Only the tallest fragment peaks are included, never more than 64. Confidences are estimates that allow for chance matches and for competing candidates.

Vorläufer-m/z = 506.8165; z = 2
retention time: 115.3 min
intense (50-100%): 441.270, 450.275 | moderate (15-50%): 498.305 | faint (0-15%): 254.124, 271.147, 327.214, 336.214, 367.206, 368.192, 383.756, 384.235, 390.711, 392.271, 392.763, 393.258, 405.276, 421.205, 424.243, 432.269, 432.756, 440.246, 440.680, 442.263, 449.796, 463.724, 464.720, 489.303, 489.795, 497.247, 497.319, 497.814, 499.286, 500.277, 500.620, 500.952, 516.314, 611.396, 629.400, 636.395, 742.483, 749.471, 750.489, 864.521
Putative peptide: NRLIRIDL, probability 0.99
PTMs: none
Theoretical neutral mass: 1011.6189 Da
Matched intensity: 48%
Cleavages seen: 7 of 7
From protein: Fermitin family homolog 3 (FERMT3, Q86UX7)
Organism: Homo sapiens
Stretches of unproven order: none
Peak labels:
y_4	516.314
y_5	629.400
y_6	742.483
y_7++	449.796
b_3	384.235
b_4	497.319
b_5++	327.214
b_6++	383.756
b_7++	441.270
y_4-NH3	499.286
b_2-NH3	254.124
b_3-NH3	367.206
b_5-NH3	636.395
b_6-NH3	749.471
b_7-NH3++	432.756
parent-H2O++	497.814
parent-NH3++	498.305

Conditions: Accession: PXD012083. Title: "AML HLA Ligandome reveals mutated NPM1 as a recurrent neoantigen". organism=Homo sapiens. The sample: material: peripheral blood mononuclear cells; clinical group: acute myeloid leukemia; extract: HLA-bound peptides (immunoprecipitation). Prep note: protease digestion skipped. How were the ions fragmented? By CID.